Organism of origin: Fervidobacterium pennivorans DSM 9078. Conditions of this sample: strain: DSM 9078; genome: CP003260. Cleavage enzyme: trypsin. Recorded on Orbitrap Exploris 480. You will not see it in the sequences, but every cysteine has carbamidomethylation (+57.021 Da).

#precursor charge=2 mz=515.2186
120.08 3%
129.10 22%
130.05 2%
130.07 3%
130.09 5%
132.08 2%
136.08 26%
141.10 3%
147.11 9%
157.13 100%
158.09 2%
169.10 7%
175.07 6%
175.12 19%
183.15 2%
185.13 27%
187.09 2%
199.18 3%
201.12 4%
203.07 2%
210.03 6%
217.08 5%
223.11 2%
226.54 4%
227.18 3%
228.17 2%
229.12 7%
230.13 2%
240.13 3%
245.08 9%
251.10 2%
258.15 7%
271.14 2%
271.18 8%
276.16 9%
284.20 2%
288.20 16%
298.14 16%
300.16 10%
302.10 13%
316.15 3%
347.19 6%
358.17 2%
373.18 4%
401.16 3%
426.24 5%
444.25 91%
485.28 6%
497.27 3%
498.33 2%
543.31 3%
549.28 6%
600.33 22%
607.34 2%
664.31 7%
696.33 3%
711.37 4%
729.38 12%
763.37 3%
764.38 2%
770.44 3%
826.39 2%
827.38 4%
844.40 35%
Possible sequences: {"DSYDGGLM(+15.99)R": "likely, 65%"}
Observed mass: 1028.423 Da
Assignments: 136.08 [immonium Y], 175.12 [y1], 664.31 [y6], 175.07 [a2], 485.28 [y5-CH4SO], 549.28 [y5], 827.38 [y7], 763.37 [y7-CH4SO], 158.09 [y1-NH3], 203.07 [b2]